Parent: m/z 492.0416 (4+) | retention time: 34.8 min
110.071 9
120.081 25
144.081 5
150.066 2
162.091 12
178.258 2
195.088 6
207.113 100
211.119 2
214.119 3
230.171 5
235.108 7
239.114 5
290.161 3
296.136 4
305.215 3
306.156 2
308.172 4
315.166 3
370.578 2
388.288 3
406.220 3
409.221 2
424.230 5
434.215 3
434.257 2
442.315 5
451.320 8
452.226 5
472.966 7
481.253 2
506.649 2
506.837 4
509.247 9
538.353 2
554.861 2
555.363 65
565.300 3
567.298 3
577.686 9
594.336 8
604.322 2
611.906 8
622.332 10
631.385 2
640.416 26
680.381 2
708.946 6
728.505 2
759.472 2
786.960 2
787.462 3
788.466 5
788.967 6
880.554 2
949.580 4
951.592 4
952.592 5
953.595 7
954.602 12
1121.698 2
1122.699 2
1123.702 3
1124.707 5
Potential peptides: {"SFGGVTHGLPEK(tmtpro)K(tmtpro)": "near certain, 99%"}
Mods: a TMTpro tag on K12 and a TMTpro tag on K13
Molecular formula: C77[13C]14H147N19[15N]4O24
Mass error: +1.7 ppm
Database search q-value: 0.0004
Organism: Mus musculus
Measured neutral mass: 1964.137 Da
Identified fragments: {"110.07": "imm(H)", "120.08": "imm(F)", "195.09": "internal-HG", "207.11": "a2", "211.12": "internal-TH-CO", "214.12": "internal-GGV", "235.11": "b2", "239.11": "internal-TH", "296.14": "internal-THG", "305.22": "whole tag", "308.17": "internal-HGL", "315.17": "internal-GGVT", "370.58": "y4³⁺", "409.22": "internal-THGL", "442.32": "y2²⁺", "451.32": "y1", "472.97": "y7³⁺", "506.65": "y8³⁺", "506.84": "y3²⁺", "555.36": "y4²⁺", "577.69": "y11³⁺", "611.91": "y5²⁺", "640.42": "y6²⁺", "708.95": "y7²⁺", "759.47": "y8²⁺"}

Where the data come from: The sample was obtained from Mus musculus. For digestion, trypsin was used. Instrument = Orbitrap Fusion Lumos; fragmentation = HCD.